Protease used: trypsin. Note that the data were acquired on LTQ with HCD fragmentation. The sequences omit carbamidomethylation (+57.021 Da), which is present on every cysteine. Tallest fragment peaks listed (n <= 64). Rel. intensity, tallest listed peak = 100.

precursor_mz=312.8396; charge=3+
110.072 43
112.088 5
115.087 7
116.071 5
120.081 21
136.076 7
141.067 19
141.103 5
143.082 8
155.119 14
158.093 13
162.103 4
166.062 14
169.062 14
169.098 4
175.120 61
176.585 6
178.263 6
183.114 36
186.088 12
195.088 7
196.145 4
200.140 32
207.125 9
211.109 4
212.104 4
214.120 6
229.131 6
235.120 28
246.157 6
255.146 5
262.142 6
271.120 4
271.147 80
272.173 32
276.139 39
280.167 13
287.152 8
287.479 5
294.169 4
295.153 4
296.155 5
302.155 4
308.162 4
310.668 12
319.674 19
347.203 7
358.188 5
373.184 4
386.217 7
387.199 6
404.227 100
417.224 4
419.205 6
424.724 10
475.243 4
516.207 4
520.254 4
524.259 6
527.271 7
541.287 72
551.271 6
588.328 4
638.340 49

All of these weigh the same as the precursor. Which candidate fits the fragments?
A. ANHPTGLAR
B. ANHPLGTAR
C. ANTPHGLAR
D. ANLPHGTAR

Result: D, ANLPHGTAR. Matched fragment ions of the b and y series: 3 for A, 5 for B, 3 for C and 9 for D.

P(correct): 0.99
Fragment matches:
m/z 110.072: imm. H
m/z 112.088: imm. R-NH3
m/z 158.093: a2
m/z 169.062: b2-NH3
m/z 175.120: y1
m/z 186.088: b2
m/z 195.088: int HG
m/z 207.125: int PH-CO
m/z 229.131: y2-NH3
m/z 235.120: int PH
m/z 246.157: y2
m/z 262.142: y5-H2O 2+
m/z 271.147: y5 2+
m/z 310.668: y6-H2O 2+
m/z 319.674: y6 2+
m/z 347.203: y3
m/z 373.184: b8-NH3 2+
m/z 386.217: y4-H2O
m/z 387.199: y4-NH3
m/z 404.227: y4
m/z 424.724: y8-NH3 2+
m/z 524.259: y5-NH3
m/z 541.287: y5
m/z 638.340: y6